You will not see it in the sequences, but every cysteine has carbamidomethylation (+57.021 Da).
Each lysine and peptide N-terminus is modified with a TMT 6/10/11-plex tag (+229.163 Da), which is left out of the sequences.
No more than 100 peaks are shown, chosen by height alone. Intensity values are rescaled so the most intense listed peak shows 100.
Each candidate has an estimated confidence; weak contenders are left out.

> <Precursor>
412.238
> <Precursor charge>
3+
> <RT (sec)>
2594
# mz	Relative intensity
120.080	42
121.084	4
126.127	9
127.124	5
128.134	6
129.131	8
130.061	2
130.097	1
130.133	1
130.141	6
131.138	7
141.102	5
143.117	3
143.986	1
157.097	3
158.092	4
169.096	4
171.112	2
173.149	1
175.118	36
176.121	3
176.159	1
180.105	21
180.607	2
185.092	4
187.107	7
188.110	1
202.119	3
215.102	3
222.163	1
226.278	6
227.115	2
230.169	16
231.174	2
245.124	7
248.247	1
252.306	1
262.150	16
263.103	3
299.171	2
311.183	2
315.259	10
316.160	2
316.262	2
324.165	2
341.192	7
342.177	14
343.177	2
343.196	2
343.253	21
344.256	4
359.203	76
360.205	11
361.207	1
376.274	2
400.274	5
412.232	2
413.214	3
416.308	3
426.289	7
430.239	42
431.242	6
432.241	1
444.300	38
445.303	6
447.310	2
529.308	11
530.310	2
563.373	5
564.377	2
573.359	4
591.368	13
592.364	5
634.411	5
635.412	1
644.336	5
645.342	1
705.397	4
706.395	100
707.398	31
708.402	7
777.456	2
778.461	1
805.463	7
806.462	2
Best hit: ITFDVAPSR - 0.99
PTMs: only the fixed ones; Bond coverage: 8 of 8; Neutral mass: 1233.692 Da
Interpreted peaks: 120.080 immonium F, 121.084 immonium F M+1, 126.127 reporter, 127.124 reporter, 128.134 reporter, 129.131 reporter, 130.133 reporter, 130.141 reporter, 131.138 reporter, 141.102 internal AP-CO, 143.117 internal VA-CO, 157.097 internal PS-CO, 158.092 y1-NH3, 169.096 internal AP, 171.112 internal VA, 175.118 y1, 176.121 y1 M+1, 180.105 y3++, 180.607 y3++ M+1, 185.092 internal PS, 187.107 internal DV-CO, 188.110 internal DV-CO M+1, 215.102 internal DV, 230.169 tag ion, 231.174 tag ion M+1, 245.124 y2-NH3, 262.150 y2, 263.103 internal FD, 315.259 a1, 316.262 a1 M+1, 341.192 y3-H2O, 342.177 y3-NH3, 343.177 y3-NH3 M+1, 343.253 b1, 344.256 b1 M+1, 359.203 y3, 360.205 y3 M+1, 361.207 y3 M+2, 412.232 y4-H2O, 416.308 a2, 426.289 b2-H2O, 430.239 y4, 431.242 y4 M+1, 432.241 y4 M+2, 444.300 b2, 445.303 b2 M+1, 529.308 y5, 530.310 y5 M+1, 563.373 a3, 564.377 a3 M+1, 573.359 b3-H2O, 591.368 b3, 644.336 y6, 645.342 y6 M+1, 706.395 b4, 707.398 b4 M+1, 708.402 b4 M+2, 805.463 b5, 806.462 b5 M+1

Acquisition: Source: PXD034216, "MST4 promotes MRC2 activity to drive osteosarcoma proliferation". The sample was sourced from Homo sapiens. Sample conditions: strain: SaOS-2; material: osteosarcoma cells; tmt mix: MST4 overexpression and empty vector control, three replicates each. The protein sample was treated with trypsin for digestion. These are HCD spectra acquired on Orbitrap Fusion.